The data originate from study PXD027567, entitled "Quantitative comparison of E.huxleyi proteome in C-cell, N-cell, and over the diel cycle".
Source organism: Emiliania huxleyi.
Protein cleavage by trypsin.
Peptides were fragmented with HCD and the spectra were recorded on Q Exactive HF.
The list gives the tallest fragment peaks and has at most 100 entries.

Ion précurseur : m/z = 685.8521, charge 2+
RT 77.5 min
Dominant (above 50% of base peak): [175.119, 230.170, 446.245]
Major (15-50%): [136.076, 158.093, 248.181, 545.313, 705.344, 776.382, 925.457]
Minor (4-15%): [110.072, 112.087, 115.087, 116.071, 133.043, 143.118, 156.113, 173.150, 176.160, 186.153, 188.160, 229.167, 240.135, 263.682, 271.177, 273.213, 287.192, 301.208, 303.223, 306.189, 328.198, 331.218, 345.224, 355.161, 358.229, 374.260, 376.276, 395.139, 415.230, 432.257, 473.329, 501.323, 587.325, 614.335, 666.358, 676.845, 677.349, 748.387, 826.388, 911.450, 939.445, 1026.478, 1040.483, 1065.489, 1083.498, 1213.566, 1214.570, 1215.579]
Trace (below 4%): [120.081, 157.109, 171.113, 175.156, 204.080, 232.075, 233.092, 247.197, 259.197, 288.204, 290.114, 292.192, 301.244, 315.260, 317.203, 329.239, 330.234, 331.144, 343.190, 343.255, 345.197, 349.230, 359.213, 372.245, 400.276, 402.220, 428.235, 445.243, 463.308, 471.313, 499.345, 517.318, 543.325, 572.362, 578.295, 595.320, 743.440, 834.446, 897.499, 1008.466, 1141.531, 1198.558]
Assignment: [TMT6plex]-TDVC[Carbamidomethyl]AYSGLR (near certain, 99%)
Modified residues: a TMT 6/10/11-plex tag on the N-terminus and carbamidomethylation on C4 | Molecular formula: C55[13C]4H96N15[15N]O19S | Theoretical neutral mass: 1369.6863 Da | Precursor mass error: +2.4 ppm | Share of listed intensity explained: 63% | Bond coverage: 9 of 9 | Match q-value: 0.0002 | Measured neutral mass: 1369.690 Da
Interpreted peaks: 112.087 [imm R-NH3]; 133.043 [imm C(cam)]; 136.076 [imm Y]; 143.118 [internal-GL-CO]; 157.109 [y1-H2O]; 158.093 [y1-NH3]; 171.113 [internal-GL]; 175.119 [y1]; 204.080 [internal-C[Carbamidomethyl]A-CO]; 230.170 [whole tag]; 232.075 [internal-C[Carbamidomethyl]A]; 271.177 [y2-NH3]; 288.204 [y2]; 303.223 [a1]; 328.198 [y3-NH3]; 331.144 [internal-VC[Carbamidomethyl]A]; 331.218 [b1]; 345.224 [y3]; 395.139 [internal-C[Carbamidomethyl]AY]; 415.230 [y4-NH3]; 428.235 [b2-H2O]; 432.257 [y4]; 446.245 [b2]; 517.318 [a3]; 545.313 [b3]; 578.295 [y5-NH3]; 595.320 [y5]; 666.358 [y6]; 676.845 [p-H2O²⁺]; 677.349 [a4]; 705.344 [b4]; 748.387 [a5]; 776.382 [b5]; 826.388 [y7]; 911.450 [a6]; 925.457 [y8]; 939.445 [b6]; 1008.466 [b7-H2O]; 1026.478 [b7]; 1040.483 [y9]; 1065.489 [b8-H2O]; 1083.498 [b8]